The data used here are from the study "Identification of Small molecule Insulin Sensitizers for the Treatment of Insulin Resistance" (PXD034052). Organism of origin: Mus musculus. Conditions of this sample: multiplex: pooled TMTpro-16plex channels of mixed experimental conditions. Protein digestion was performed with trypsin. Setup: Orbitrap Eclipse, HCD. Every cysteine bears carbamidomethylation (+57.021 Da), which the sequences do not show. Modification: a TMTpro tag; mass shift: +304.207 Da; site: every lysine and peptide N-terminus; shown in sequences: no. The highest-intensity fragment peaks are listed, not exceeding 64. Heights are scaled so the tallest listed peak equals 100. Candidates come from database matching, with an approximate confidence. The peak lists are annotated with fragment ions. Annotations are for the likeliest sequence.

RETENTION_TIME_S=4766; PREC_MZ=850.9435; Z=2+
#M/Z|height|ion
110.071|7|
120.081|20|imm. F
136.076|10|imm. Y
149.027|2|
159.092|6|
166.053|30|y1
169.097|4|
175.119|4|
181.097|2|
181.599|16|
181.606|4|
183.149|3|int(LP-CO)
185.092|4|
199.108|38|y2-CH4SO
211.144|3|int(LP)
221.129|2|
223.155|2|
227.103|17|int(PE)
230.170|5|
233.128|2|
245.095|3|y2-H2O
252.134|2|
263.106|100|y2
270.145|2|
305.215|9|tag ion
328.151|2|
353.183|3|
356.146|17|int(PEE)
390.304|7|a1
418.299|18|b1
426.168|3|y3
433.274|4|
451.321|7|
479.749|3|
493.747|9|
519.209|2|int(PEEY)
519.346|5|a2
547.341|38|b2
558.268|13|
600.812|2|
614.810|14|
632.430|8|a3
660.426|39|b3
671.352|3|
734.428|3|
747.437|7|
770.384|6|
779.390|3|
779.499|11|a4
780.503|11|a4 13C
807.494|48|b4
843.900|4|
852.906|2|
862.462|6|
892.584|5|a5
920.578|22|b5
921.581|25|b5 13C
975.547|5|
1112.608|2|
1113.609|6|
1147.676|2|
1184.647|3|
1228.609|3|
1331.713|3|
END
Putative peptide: LELFLPEEYPM[Oxidation], probability 99%
PTMs: oxidation on M11
Elemental formula: C74[13C]7H122N12[15N]2O23S
Calculated monoisotopic mass: 1699.8704 Da
Error: +1.2 ppm
Matched intensity: 73%
Bond coverage: 8 of 10
Organism: Mus musculus